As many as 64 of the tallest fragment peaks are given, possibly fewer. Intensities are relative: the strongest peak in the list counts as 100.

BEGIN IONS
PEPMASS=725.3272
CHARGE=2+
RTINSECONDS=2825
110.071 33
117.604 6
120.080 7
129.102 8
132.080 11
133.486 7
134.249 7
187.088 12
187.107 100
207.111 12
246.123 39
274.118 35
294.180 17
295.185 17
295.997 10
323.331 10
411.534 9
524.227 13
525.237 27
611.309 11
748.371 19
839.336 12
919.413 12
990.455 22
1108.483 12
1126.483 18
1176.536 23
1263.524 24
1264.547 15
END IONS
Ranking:
* SWADGGQHSSIHPA, probability 90%
Mods: none | Formula: C62H88N20O21 | Theoretical neutral mass: 1448.6433 Da | Mass error: -2.4 ppm | Intensity explained: 55% | Bonds covered: 5 of 13 | Peptide ends: one end was not made by the enzyme | Order not fixed by the main ion series: S1-W2, A3-Q7, S9-I11, P13-A14
Peak identities:
110.071	imm H
187.107	y2
246.123	a2
274.118	b2
611.309	y6
748.371	y7
839.336	b8
1108.483	b11-H2O
1126.483	b11
1176.536	y12

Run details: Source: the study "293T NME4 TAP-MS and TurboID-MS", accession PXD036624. The sample under study is from Homo sapiens. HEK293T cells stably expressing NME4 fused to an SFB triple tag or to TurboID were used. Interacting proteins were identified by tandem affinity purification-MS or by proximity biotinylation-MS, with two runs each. Recorded for this sample: strain: HEK293T; material: cells; treatment: bait: NME4. enzyme=trypsin. Fragmentation was carried out by HCD, with Q Exactive HF as the instrument.